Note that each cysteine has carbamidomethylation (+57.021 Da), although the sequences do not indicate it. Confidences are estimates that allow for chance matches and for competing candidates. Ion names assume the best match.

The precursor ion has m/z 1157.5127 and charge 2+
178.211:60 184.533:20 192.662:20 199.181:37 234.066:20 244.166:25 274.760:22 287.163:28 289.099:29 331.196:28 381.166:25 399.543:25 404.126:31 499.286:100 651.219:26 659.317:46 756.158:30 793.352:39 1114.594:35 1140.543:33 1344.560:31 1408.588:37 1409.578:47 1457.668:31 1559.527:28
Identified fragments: y2 +PK at 244.166, y3 +S at 331.196, y5 +PA at 499.286, y6 +C at 659.317, y12 at 1408.588, b6 at 793.352, y13-CH4SO at 1457.668, a2 at 199.181
First choice: IIDCQYIDSDM[Oxidation]WVCPASPK [strong]
Modifications: oxidation on M11 | Calculated mass: 2313.0116 Da | Precursor error: -0.3 ppm | Matched intensity: 40% | From protein: Uncharacterized protein LOC113498483 isoform X1 (LOC113498483, A0A7E5W108) | Protein positions: 344-362 | Protein's organism: Trichoplusia ni

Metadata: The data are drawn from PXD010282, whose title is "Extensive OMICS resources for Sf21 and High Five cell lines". Species listed for the study: Spodoptera frugiperda and Trichoplusia ni. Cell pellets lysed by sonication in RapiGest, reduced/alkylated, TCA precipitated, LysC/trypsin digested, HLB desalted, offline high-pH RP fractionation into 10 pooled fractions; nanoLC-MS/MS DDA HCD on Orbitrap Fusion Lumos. Conditions of this sample: strain: High Five; material: cells; extract: tryptic peptides, high pH reversed-phase prefractionated; method: MaxQuant Andromeda peak list, HCD FTMS. The proteins underwent trypsin digestion. Fragments with a clear isotope pattern were recalculated as singly charged ions.